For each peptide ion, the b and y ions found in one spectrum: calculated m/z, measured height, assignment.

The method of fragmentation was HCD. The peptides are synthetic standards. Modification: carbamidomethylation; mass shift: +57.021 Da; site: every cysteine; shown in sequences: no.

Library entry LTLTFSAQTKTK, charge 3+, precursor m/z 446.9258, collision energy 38
	147.113	220 "y1"
	215.139	809 "b2"
	248.160	350 "y2"
	338.703	20 "y6++"
	376.255	290 "y3"
	382.219	80 "y7++"
	455.753	90 "y8++"
	477.303	430 "y4"
	506.277	50 "y9++"
	605.362	230 "y5"
	676.399	400 "y6"
	763.431	999 "y7"
	910.499	390 "y8"
	1011.547	270 "y9"

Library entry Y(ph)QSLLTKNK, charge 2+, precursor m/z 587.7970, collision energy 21
	147.113	130 "y1"
	261.156	210 "y2"
	372.096	689 "b2"
	389.251	240 "y3"
	459.128	130 "b3"
	466.282	110 "y8++"
	490.298	509 "y4"
	572.212	100 "b4"
	603.382	490 "y5"
	685.296	220 "b5"
	716.466	220 "y6"
	786.343	130 "b6"
	803.499	999 "y7"
	914.438	60 "b7"
	1028.481	120 "b8"

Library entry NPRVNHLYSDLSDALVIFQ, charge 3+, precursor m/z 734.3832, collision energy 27
	147.076	440 "y1"
	294.145	609 "y2"
	407.229	70 "y3"
	416.233	10 "b7++"
	581.315	10 "b5"
	598.794	30 "b10++"
	655.336	30 "b11++"
	698.852	40 "b12++"
	718.374	30 "b6"
	756.365	230 "b13++"
	791.884	859 "b14++"
	831.458	40 "b7"
	848.426	999 "b15++"
	897.960	819 "b16++"
	954.502	260 "b17++"
	994.522	20 "b8"
	1028.036	50 "b18++"
	1196.581	10 "b10"

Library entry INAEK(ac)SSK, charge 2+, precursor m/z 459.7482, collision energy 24
	147.113	240 "y1"
	228.134	410 "b2"
	234.145	50 "y2"
	299.171	40 "b3"
	321.177	130 "y3"
	403.206	170 "y7++"
	491.282	180 "y4"
	620.325	220 "y5"
	691.362	999 "y6"
	772.384	60 "b7"
	805.405	609 "y7"

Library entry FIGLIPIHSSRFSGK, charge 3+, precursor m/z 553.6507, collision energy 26
	261.160	110 "b2"
	318.181	20 "b3"
	431.265	20 "b4"
	453.233	10 "y8++"
	558.301	250 "y10++"
	614.844	140 "y11++"
	671.385	20 "y12++"
	699.896	999 "y13++"
	728.409	60 "b13++"
	756.438	50 "y14++"
	768.400	10 "y7"
	1115.596	30 "y10"

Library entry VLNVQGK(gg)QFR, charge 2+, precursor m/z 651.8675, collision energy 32
	175.119	120 "y1"
	213.160	300 "b2"
	322.187	60 "y2"
	327.203	500 "b3"
	426.271	80 "b4"
	439.236	30 "y6++"
	450.246	100 "y3"
	488.770	70 "y7++"
	545.791	50 "y8++"
	602.333	60 "y9++"
	692.384	100 "y4"
	749.405	749 "y5"
	877.464	999 "y6"
	976.532	420 "y7"
	1090.575	629 "y8"
	1203.659	40 "y9"

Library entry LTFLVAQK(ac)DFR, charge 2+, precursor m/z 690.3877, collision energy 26
	175.119	40 "y1"
	215.139	90 "b2"
	322.187	120 "y2"
	362.207	260 "b3"
	403.711	20 "y6++"
	437.214	80 "y3"
	453.246	60 "y7++"
	475.292	210 "b4"
	509.788	30 "y8++"
	574.360	110 "b5"
	583.322	160 "y9++"
	607.320	140 "y4"
	633.846	20 "y10++"
	645.397	30 "b6"
	735.378	280 "y5"
	773.456	20 "b7"
	806.416	999 "y6"
	905.484	669 "y7"
	943.561	20 "b8"
	1018.568	230 "y8"
	1165.636	160 "y9"
	1266.684	20 "y10"

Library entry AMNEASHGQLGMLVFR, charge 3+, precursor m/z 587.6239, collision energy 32
	175.119	333 "y1"
	203.085	468 "b2"
	267.674	31 "y4++"
	317.128	62 "b3"
	322.187	229 "y2"
	421.256	323 "y3"
	446.170	42 "b4"
	534.340	385 "y4"
	579.316	468 "y10++"
	622.832	229 "y11++"
	658.351	416 "y12++"
	665.380	177 "y5"
	722.402	666 "y6"
	722.872	177 "y13++"
	779.893	999 "y14++"
	835.486	302 "y7"
	845.414	94 "y15++"
	926.378	73 "b9"
	963.544	125 "y8"
	1020.566	614 "y9"
	1096.484	42 "b11"
	1157.625	104 "y10"
	1227.525	21 "b12"
	1244.657	73 "y11"
	1315.694	21 "y12"